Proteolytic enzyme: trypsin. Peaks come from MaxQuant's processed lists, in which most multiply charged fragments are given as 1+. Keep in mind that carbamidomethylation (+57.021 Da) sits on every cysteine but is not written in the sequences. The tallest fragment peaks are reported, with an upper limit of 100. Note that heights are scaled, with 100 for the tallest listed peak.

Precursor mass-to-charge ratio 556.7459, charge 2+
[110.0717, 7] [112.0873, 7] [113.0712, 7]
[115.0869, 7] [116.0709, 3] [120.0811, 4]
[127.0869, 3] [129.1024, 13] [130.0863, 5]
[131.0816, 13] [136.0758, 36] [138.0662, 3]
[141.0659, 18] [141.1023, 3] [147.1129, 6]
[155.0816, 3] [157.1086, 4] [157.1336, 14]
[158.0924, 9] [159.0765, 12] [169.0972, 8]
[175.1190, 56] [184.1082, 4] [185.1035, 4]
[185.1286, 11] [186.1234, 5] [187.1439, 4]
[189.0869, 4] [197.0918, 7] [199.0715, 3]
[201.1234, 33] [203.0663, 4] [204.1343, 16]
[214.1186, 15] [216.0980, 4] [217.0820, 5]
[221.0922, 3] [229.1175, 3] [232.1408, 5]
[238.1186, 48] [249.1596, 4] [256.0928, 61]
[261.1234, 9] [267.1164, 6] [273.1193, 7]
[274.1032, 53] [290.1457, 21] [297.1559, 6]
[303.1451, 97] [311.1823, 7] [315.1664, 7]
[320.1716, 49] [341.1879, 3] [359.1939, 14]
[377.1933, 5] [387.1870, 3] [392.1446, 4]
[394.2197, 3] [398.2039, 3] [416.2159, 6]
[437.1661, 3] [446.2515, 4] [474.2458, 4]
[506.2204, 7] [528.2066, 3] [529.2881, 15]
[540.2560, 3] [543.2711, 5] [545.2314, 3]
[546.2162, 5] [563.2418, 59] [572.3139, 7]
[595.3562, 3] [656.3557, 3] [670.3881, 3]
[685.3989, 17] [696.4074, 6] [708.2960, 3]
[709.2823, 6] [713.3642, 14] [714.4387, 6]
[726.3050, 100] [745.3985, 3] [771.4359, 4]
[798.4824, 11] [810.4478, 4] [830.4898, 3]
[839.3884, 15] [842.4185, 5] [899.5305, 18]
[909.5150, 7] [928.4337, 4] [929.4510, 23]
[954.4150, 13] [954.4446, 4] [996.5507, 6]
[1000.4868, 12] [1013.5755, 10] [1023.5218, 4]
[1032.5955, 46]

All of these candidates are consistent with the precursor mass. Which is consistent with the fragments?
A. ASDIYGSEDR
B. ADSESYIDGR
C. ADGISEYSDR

A

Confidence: 99%
Annotation: R-NH3 immonium (112.0873) | a(2) (131.0816) | Y immonium (136.0758) | b(2)-H2O (141.0659) | y(1)-H2O (157.1086) | y(1)-NH3 (158.0924) | b(2) (159.0765) | y(1) (175.1190) | b(3)-H2O (256.0928) | y(2)-NH3 (273.1193) | b(3) (274.1032) | y(2) (290.1457) | a(4) (359.1939) | b(4) (387.1870) | int. YGSE (437.1661) | y(4) (506.2204) | y(5)-H2O (545.2314) | y(5)-NH3 (546.2162) | y(5) (563.2418) | y(6)-H2O (708.2960) | y(6)-NH3 (709.2823) | y(6) (726.3050) | y(7) (839.3884) | y(8) (954.4150)